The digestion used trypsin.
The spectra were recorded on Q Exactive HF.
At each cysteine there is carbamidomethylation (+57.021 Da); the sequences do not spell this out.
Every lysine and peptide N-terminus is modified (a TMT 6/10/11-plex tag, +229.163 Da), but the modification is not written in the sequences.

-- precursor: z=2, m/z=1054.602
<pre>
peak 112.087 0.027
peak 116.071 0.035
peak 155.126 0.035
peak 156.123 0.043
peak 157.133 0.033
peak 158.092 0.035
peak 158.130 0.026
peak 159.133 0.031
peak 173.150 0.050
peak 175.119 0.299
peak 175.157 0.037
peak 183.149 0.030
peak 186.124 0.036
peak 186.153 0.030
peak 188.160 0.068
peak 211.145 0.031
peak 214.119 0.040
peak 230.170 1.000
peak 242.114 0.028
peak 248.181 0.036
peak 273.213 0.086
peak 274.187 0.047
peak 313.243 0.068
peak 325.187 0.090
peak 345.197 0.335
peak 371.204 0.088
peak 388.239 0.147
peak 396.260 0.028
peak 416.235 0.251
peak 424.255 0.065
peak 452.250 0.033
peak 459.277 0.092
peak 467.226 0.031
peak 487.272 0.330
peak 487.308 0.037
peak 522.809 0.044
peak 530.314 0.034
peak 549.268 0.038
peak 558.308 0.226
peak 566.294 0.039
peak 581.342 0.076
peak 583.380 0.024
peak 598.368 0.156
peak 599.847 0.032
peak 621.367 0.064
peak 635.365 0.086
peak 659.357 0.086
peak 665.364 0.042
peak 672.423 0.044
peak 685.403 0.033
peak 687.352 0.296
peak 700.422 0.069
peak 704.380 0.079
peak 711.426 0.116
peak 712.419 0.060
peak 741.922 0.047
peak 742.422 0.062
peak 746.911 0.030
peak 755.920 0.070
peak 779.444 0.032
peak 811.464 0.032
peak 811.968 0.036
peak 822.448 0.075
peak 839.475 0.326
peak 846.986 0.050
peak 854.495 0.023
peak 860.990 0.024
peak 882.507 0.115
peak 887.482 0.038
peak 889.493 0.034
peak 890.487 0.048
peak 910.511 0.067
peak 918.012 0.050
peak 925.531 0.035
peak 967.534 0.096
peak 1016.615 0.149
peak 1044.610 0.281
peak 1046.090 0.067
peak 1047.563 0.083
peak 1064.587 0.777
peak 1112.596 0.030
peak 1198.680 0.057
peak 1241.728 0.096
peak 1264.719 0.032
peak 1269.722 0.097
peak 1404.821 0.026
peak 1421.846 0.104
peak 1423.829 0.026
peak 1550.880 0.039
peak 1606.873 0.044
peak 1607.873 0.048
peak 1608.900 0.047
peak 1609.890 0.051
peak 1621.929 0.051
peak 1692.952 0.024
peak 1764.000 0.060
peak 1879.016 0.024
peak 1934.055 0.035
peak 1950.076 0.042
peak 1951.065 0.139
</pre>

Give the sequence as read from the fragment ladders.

The precursor sits at m/z 1054.602 with charge 2+, so the neutral mass is 2107.189 Da.

y series, read from the C-terminus, beginning at water plus a proton (19.018):
y1 175.119: +156.101 = R
y2 274.187: +99.068 = V
y? 598.368: +324.181 = unidentified residues
y? 685.403: +87.035 = S
y? 742.422: +57.019 = G
y? 839.475: +97.053 = P
y? 910.511: +71.036 = A
y? 967.534: +57.023 = G
y? 1064.587: +97.053 = P
y? 1421.846: +357.259 = K(+229.16)
y? 1550.880: +129.034 = E
y? 1621.929: +71.049 = A
y? 1692.952: +71.023 = A
y? 1764.000: +71.048 = A
Mass difference, last y ion to MH+: 344.20 = D with the terminal +229.16

b ladder (N-terminus first), start = proton (1.007):
b1 345.197: +344.190 = D with the terminal +229.16
b2 416.235: +71.038 = A
b3 487.272: +71.037 = A
b4 558.308: +71.036 = A
b5 687.352: +129.044 = E
b6 1044.610: +357.258 = K(+229.16)
b8 1198.680: +154.070 = perhaps G + P (order unknown)
b9 1269.722: +71.042 = A
b? 1607.873: +338.151 = unidentified residues

Across the two ladders, b 1607.873 to the complement of y 598.368: 97.04 = P
Across the two ladders, b 1607.873 to the complement of y 274.187: 227.14 = perhaps A + R, or L/I + N, or Q + V (order unknown)

Combined: DAAAEKPGAPGSP{227.14}VR. These steps give only the mass of each gap.

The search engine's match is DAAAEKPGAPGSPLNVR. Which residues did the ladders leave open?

227.14: LN, 227.127 by calculation
The whole peptide comes to 2107.179 Da, against 2107.189 measured.

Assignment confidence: high
Peak identities:
175.12  y1+
274.19  y2+
598.37  y5+
685.40  y6+
742.42  y7+
839.48  y8+
910.51  y9+
967.53  y10+
1064.59  y11+
1421.85  y12+
711.43  y12++
1550.88  y13+
1621.93  y14+
811.46  y14++
1692.95  y15+
846.99  y15++
1764.00  y16+
882.51  y16++
345.20  b1+
416.24  b2+
487.27  b3+
558.31  b4+
687.35  b5+
1044.61  b6+
1198.68  b8+
599.85  b8++
1269.72  b9+
635.37  b9++
755.92  b12++
1607.87  b13+
860.99  b14++
918.01  b15++
158.09  y1-NH3+
371.20  y3-NH3+
581.34  y5-NH3+
822.45  y8-NH3+
1047.56  y11-NH3+
1404.82  y12-NH3+
746.91  b12-H2O++
388.24  a2+
459.28  a3+
530.31  a4+
659.36  a5+
1016.62  a6+
1241.73  a9+
1046.09  p-NH3++
183.15  int. PL-CO
186.12  int. NV-CO
211.15  int. PL
214.12  int. NV
242.11  int. PGS
325.19  int. PLN
424.26  int. PLNV
452.25  int. PGSPL
467.23  int. PGAPGS
487.31  int. EK
566.29  int. PGSPLN
583.38  int. KPGA
112.09  imm R-NH3
230.17  whole tag
811.97  y14++ isotope